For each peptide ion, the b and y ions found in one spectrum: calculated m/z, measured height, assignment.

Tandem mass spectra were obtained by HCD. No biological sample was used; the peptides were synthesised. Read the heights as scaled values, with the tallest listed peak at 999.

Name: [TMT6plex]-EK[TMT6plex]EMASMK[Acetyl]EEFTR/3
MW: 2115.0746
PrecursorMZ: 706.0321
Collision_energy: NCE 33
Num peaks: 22
175.119 689 y1
276.167 110 y2
358.739 220 b2^2+
359.213 230 b1
423.260 879 b3^2+
426.217 60 y6^2+
488.781 729 b4^2+
524.299 769 b5^2+
552.278 539 y4
567.815 619 b6^2+
633.335 320 b7^2+
681.320 310 y5
718.388 859 b8^2+
782.909 829 b9^2+
847.431 999 b10^2+
851.426 230 y6
879.442 230 y12^2+
920.965 250 b11^2+
971.489 220 b12^2+
982.466 559 y7
1069.498 290 y8
1271.576 100 y10

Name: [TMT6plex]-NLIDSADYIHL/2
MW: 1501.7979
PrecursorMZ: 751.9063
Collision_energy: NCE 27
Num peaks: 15
269.161 999 y2
344.213 30 b1
382.245 90 y3
457.297 50 b2
545.308 110 y4
570.381 60 b3
685.408 190 b4
686.359 659 b10^2+
772.440 30 b5
818.404 90 y7
843.477 50 b6
933.431 20 y8
958.504 350 b7
1121.568 360 b8
1234.652 639 b9

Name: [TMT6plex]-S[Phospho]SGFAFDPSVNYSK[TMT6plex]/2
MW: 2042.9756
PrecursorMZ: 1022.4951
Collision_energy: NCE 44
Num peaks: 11
376.276 999 y1
397.169 210 b1
463.308 949 y2
541.222 80 b3
626.371 410 y3
688.290 140 b4
740.414 490 y4
759.328 80 b5
839.482 130 y5
926.514 90 y6
1023.567 599 y7